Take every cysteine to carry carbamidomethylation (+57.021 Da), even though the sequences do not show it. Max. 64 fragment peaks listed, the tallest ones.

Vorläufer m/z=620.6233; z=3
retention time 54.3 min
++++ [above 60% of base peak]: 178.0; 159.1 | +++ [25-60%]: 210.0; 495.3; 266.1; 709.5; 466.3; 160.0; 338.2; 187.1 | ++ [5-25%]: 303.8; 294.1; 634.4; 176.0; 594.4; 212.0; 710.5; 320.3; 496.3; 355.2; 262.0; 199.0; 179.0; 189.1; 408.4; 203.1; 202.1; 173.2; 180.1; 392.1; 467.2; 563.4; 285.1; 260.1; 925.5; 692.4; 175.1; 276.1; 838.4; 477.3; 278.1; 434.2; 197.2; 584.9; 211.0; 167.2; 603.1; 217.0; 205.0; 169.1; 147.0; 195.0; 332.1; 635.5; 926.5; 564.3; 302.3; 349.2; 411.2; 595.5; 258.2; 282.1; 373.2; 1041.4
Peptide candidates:
  SIHQPAWDSEDVSNFK (near certain)
Monoisotopic mass: 1858.8486 Da; Error: -0.3 ppm; Intensity explained: 41%; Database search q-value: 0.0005; Precursor neutral mass: 1858.848 Da; Stretches of unproven order: S1-H3, W7-D8, F15-K16
Fragment assignments: 294.1: y(2); 408.4: y(3); 495.3: y(4); 594.4: y(5); 709.5: y(6); 355.2: y(6)^2+; 838.4: y(7); 925.5: y(8); 338.2: b(3); 466.3: b(4); 563.4: b(5); 282.1: b(5)^2+; 634.4: b(6); 477.3: y(4)-H2O; 692.4: y(6)-NH3; 320.3: b(3)-H2O; 173.2: a(2); 159.1: immonium W; 467.2: b(4) iso1; 496.3: y(4) iso1; 595.5: y(5) iso1; 635.5: b(6) iso1; 710.5: y(6) iso1

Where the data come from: For digestion, trypsin was used. Acquired with HCD fragmentation. MS2 resolution: low (0.5 m/z tolerance).